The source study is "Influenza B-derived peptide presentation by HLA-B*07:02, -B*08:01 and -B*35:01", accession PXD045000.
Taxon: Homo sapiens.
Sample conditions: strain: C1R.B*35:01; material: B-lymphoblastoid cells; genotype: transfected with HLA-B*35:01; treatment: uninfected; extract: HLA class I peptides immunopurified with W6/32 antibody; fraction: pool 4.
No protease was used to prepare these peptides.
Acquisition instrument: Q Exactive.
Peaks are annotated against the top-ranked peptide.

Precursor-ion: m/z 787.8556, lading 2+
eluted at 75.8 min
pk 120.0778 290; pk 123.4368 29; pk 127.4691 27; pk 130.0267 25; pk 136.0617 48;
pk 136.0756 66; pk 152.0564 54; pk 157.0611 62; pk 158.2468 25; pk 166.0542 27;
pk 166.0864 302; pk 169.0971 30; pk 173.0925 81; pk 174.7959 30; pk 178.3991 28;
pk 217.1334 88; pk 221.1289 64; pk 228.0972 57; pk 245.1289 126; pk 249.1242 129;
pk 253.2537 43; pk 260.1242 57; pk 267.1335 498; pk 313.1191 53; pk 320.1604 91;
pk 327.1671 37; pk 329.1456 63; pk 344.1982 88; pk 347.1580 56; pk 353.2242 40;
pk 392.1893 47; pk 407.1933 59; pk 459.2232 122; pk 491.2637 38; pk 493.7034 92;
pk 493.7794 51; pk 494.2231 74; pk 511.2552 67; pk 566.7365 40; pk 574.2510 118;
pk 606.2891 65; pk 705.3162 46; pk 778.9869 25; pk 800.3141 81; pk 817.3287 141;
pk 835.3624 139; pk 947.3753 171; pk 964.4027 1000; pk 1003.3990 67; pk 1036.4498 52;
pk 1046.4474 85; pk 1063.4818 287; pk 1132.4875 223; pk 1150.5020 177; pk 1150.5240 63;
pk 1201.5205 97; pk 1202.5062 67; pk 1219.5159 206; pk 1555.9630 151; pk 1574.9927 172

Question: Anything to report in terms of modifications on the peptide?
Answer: No, none.

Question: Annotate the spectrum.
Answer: 166.0864: y1 +F, 267.1335: y2 +T, 245.1289: b2 +FP, 392.1893: b3 +F, 491.2637: b4 +V, 606.2891: b5 +D, 835.3624: b7 +DN, 964.4027: b8 +E, 1063.4818: b9 +V, 1150.5020: b10 +S, 249.1242: y2-H2O, 320.1604: y3-H2O, 407.1933: y4-H2O, 494.2231: y5-H2O, 947.3753: b8-NH3, 1046.4474: b9-NH3, 1132.4875: b10-H2O, 1219.5159: b11-H2O, 217.1334: a2, 173.0925: int AT, 260.1242: int SAT, 344.1982: int PFV, 347.1580: int SSAT, 459.2232: int PFVD, 574.2510: int PFVDD

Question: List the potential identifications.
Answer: FPFVDDNEVSSATF (98%)